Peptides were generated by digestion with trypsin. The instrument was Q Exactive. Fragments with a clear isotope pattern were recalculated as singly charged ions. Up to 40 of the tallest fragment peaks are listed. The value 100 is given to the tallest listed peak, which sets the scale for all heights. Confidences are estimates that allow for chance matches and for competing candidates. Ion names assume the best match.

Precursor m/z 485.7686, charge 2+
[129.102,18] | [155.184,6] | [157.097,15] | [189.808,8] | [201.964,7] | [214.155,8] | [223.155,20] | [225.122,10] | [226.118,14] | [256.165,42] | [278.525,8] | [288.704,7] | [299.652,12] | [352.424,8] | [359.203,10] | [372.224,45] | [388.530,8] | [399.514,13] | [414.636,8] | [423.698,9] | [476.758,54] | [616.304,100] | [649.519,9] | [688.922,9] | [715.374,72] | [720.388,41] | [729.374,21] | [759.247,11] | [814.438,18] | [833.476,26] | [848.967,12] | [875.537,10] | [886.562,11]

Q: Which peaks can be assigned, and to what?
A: 359.203: y3 | 616.304: y5 | 715.374: y6 | 814.438: y7 | 157.097: b2 | 256.165: b3 | 299.652: y5-18(2+) | 129.102: a2

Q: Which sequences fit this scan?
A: GVVVQESPR 99%

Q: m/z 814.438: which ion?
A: m/z 814.438 is labelled y7, which refers to the last 7 residues (VVQESPR), charge 1+.

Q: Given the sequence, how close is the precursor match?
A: Computed m/z 485.7694, giving -1.7 ppm error.